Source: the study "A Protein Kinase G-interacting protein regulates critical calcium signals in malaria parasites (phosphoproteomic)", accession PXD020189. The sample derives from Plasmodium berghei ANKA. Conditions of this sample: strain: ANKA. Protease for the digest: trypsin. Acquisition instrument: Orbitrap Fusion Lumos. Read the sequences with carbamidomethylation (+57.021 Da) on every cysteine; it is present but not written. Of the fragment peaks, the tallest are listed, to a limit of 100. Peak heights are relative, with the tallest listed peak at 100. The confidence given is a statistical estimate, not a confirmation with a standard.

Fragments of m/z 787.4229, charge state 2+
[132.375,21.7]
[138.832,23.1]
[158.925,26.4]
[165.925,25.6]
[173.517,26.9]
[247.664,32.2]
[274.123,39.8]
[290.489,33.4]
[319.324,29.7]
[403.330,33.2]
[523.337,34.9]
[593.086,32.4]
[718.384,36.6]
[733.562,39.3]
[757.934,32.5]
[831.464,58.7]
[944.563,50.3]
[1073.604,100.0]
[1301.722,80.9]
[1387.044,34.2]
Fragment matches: 718.384 y6, 831.464 y7 +I, 944.563 y8 +I, 1073.604 y9 +E, 274.123 b2 +LC
Possible sequences:
1. LCNIEIIQTINSR (probable)
PTMs: only the fixed ones
Molecular formula: C66H116N20O22S
Explained intensity: 36%
From protein: HTH OST-type domain-containing protein (PBANKA_1115200, A0A509AM20)
Residues: 457-469